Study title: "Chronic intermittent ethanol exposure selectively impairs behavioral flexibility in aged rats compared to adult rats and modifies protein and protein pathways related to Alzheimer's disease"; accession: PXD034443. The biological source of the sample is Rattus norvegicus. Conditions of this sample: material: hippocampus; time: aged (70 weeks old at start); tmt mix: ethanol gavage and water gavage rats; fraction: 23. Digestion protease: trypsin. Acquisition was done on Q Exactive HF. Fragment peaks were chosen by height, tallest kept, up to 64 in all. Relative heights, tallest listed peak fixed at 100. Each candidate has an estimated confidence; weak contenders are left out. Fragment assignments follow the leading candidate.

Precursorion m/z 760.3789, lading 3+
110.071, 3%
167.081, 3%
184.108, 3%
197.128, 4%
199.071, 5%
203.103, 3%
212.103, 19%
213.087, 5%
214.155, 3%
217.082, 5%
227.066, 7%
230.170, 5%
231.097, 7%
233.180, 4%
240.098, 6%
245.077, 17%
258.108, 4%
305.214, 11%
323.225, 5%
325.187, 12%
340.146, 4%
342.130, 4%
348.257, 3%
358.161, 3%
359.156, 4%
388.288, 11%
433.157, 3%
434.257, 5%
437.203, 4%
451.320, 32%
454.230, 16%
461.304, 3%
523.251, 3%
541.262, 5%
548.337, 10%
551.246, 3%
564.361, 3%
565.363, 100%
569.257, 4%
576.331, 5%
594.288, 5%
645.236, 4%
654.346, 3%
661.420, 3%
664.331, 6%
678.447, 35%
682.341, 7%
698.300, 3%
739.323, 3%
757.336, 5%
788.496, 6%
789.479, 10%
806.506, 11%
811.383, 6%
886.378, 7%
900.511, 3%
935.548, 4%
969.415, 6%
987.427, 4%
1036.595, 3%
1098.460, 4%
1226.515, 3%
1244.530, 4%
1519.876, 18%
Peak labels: y1 451.320, y2 565.363, y3 678.447, y4 806.506, y5 935.548, y6 1036.595, b2 245.077, b3 358.161, b5 569.257, b6 682.341, b7 811.383, y2-NH3 548.337, y3-NH3 661.420, y4-H2O 788.496, y4-NH3 789.479, b2-H2O 227.066, b3-H2O 340.146, b4-H2O 437.203, b5-H2O 551.246, b6-H2O 664.331, b11-NH3 1226.515, a2 217.082, a5 541.262, a6 654.346, int. PN-CO 184.108, int. ET-CO 203.103, int. PN 212.103, int. ET-H2O 213.087, int. ET 231.097, int. EQ-H2O 240.098, int. EQ 258.108, int. LPN 325.187, int. TEQ 359.156, int. ESSE 433.157, int. PNLE 454.230, whole tag 305.214
Top hit: EDLPNLESSEETEQINK[TMTpro]
ID confidence: almost certain
Not ruled out: none close
Modified residues: a TMTpro tag on K17 | Formula: C89[13C]7H156N22[15N]2O39 | Monoisotopic mass: 2278.1137 Da | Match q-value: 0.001 | Protein: Vacuolar protein sorting-associated protein 35 (Vps35, A0A8I6AI89) | Organism: Rattus norvegicus | Observed mass: 2278.115 Da | Order taken from the database: E1-D2, P4-N5, S8-E11